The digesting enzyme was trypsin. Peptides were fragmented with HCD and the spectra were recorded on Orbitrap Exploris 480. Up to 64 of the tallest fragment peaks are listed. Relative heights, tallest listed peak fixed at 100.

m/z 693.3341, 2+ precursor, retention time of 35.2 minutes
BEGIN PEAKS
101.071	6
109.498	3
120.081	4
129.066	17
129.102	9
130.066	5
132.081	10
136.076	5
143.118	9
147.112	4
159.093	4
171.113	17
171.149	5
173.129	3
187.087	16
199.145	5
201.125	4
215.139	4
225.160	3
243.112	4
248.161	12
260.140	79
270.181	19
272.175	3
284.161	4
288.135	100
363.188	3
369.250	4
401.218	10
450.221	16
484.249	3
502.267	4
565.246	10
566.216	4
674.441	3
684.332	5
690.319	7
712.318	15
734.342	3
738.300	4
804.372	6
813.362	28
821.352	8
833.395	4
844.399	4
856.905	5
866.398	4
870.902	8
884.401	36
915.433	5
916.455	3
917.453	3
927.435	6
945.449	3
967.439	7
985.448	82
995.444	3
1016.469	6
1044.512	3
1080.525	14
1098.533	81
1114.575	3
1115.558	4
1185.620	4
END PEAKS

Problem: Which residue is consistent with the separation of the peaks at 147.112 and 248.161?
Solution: For a gap of 101.049, the match is threonine (T), with residue mass 101.048.

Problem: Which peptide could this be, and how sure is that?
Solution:
1) TWLTATFDSDTK (high)

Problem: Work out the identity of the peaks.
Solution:
147.112 → y1
248.161 → y2
363.188 → y3
450.221 → y4
565.246 → y5
712.318 → y6
813.362 → y7
884.401 → y8
985.448 → y9
1098.533 → y10
288.135 → b2
401.218 → b3
502.267 → b4
129.102 → y1-H2O
866.398 → y8-H2O
967.439 → y9-H2O
1080.525 → y10-H2O
260.140 → a2
684.332 → parent-H2O++
215.139 → internal-LT
120.081 → imm F
159.093 → imm W

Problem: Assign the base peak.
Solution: The ion b2 gives the peak at m/z 288.135; it corresponds to the first 2 residues (TW), charge 1+.